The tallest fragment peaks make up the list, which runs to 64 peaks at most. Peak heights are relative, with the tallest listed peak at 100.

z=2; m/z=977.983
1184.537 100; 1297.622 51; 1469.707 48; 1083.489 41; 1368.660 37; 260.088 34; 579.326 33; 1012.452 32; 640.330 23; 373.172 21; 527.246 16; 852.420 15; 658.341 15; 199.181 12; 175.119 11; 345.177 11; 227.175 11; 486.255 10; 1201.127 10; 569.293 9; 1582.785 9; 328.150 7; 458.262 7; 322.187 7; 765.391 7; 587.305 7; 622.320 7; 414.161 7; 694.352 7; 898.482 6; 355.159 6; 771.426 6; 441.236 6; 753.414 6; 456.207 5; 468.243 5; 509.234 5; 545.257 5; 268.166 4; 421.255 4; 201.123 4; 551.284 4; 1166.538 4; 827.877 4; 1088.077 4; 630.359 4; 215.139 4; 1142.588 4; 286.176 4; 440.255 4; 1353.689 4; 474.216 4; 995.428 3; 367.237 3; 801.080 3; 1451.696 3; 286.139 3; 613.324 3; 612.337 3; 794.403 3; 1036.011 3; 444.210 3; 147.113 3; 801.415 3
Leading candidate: SGDLLTAITAC[+57.0215]SADSAVFR
Match confidence: 0.99
PTMs: carbamidomethylation on C11
Chemical formula: C82H135N23O30S
Theoretical neutral mass: 1953.9466 Da
Share of listed intensity explained: 81%
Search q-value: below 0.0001
Protein match: Reductase (FRAAL2471, Q0RMX6)
Protein positions: 188-206
Organism: Frankia alni
Residues the ladder does not order: S1-D3, S15-A16
Peak labels: 175.119: y1; 199.181: LL-CO internal; 215.139: LT internal; 227.175: LL internal; 260.088: b3; 268.166: LTA-H2O internal; 286.139: GDL internal; 286.176: LTA internal; 322.187: y2; 345.177: a4; 355.159: b4-H2O; 373.172: b4; 421.255: y3; 458.262: a5; 468.243: b5-H2O; 486.255: b5; 569.293: b6-H2O; 579.326: y5; 587.305: b6; 640.330: b7-H2O; 658.341: b7; 694.352: y6; 753.414: b8-H2O; 765.391: y7; 771.426: b8; 852.420: y8; 995.428: y9-NH3; 1012.452: y9; 1083.489: y10; 1184.537: y11; 1297.622: y12; 1368.660: y13; 1451.696: y14-H2O; 1469.707: y14; 1582.785: y15

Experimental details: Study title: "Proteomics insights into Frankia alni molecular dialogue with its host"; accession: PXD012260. Taxonomy: Frankia alni ACN14a. The sample: strain: ACN14a. Proteolysis: trypsin. Instrument: Q Exactive.